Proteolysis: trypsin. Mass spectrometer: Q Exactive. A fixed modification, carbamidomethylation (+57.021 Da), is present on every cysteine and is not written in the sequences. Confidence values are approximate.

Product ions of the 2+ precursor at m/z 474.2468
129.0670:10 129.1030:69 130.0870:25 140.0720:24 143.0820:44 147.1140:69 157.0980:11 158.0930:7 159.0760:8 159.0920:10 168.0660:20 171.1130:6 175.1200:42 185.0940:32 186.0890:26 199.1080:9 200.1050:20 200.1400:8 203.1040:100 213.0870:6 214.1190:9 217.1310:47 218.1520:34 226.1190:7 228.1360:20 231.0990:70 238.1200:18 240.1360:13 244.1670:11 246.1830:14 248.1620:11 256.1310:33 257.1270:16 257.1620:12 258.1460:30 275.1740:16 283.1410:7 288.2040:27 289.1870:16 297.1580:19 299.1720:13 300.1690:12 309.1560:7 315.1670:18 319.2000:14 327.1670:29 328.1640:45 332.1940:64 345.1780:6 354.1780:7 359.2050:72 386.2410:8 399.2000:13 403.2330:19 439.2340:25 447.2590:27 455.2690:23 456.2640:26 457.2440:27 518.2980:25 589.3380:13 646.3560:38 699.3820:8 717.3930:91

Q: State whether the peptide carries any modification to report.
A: No, there is none to report.

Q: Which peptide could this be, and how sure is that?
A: TEAGAAGAATK 0.99

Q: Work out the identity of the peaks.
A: 203.1040 a2, 717.3930 y9, 359.2050 y9++, 231.0990 b2, 129.1030 y1-H2O, 147.1140 y1, 646.3560 y8, 447.2590 y5, 130.0870 y1-NH3, 518.2980 y6, 200.1050 AGA internal, 315.1670 y8-NH3++, 257.1270 GAAG internal, 319.2000 y3, 589.3380 y7, 248.1620 y2, 699.3820 y9-H2O, 213.0870 b2-H2O